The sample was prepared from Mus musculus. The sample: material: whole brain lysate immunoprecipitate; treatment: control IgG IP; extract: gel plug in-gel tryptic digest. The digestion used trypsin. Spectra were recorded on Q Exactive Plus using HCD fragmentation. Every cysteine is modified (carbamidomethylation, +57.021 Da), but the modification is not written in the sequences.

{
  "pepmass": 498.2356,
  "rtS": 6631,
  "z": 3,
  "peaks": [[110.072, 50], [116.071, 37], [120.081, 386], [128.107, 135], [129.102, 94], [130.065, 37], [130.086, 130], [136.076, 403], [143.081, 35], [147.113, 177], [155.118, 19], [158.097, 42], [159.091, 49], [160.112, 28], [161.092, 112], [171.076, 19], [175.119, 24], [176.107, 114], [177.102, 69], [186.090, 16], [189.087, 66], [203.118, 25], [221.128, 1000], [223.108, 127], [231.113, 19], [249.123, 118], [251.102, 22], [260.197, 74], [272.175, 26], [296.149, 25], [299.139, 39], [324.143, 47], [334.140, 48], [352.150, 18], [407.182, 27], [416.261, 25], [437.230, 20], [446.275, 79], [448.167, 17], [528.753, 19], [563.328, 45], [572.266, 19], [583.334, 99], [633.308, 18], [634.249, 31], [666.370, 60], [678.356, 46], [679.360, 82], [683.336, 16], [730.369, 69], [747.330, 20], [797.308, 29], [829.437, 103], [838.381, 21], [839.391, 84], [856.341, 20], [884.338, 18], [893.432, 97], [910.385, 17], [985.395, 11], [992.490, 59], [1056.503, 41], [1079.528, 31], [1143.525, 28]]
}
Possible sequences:
1. TFTSYWM[Oxidation]QWVK - likely
2. TFTSYW[Oxidation]MQWVK - unlikely
3. TFTSYWMQW[Oxidation]VK - unlikely
The peaks do not settle the modification site.
Fragment ions (first sequence): 120.08 is imm. F; 129.10 is y1-H2O; 130.09 is y1-NH3; 136.08 is imm. Y; 147.11 is y1; 159.09 is imm. W; 161.09 is internal TS-CO; 171.08 is internal TS-H2O; 189.09 is internal TS; 221.13 is a2; 223.11 is internal SY-CO; 231.11 is b2-H2O; 249.12 is b2; 251.10 is internal SY; 334.14 is internal TSY-H2O; 352.15 is internal TSY; 528.75 is y7^2+; 572.27 is y8^2+; 829.44 is y6-CH4SO; 893.43 is y6; 1056.50 is y7; 1079.53 is y8-CH4SO; 1143.53 is y8